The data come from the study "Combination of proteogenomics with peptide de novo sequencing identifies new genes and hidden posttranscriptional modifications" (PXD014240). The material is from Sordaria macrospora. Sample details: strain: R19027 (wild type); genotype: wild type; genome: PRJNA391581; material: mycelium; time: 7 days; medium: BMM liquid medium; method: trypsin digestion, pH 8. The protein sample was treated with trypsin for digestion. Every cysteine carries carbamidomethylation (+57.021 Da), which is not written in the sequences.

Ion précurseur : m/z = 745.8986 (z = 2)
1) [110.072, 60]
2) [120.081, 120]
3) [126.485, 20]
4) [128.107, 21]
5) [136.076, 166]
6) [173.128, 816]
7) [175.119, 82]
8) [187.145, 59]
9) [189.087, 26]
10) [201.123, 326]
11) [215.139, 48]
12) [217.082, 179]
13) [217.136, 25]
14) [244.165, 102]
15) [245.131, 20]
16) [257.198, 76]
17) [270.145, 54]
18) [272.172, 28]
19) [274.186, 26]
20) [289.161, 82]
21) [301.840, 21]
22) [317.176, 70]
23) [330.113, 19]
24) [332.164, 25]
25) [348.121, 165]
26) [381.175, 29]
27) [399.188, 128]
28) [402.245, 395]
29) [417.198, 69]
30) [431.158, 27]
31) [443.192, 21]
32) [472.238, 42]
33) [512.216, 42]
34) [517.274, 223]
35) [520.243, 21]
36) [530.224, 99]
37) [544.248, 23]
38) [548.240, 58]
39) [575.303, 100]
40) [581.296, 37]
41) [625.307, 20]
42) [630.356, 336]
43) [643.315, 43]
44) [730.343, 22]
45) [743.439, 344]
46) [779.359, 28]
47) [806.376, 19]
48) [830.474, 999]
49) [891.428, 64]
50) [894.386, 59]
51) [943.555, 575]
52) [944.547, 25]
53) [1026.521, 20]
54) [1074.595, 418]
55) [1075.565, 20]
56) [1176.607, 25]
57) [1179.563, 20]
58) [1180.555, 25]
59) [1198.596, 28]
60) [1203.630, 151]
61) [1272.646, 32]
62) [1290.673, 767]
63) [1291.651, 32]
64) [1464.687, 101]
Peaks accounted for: 175.12: y1 +R, 289.16: y3 +GG, 402.25: y4 +L, 517.27: y5 +D, 630.36: y6 +I, 743.44: y7 +L, 830.47: y8 +S, 943.56: y9 +L, 1074.60: y10 +M, 1203.63: y11 +E, 1290.67: y12 +S, 201.12: b2 +TV, 417.20: b4 +SE, 548.24: b5 +M, 270.15: b3-H2O, 399.19: b4-H2O, 530.22: b5-H2O, 643.32: b6-H2O, 730.34: b7-H2O, 173.13: a2, 520.24: a5, 189.09: int. SE-CO, 217.08: int. SE, 217.14: int. ML-CO, 245.13: int. ML, 330.11: int. SEM-H2O, 332.16: int. MLS, 348.12: int. SEM
Top hit: TVSEMLSLIDLGGR
Probability correct: 0.99
Formula: C63H111N17O22S
Calculated monoisotopic mass: 1489.7810 Da
Precursor mass error: +1.1 ppm
Matched intensity: 80%
Protein's organism: Sordaria macrospora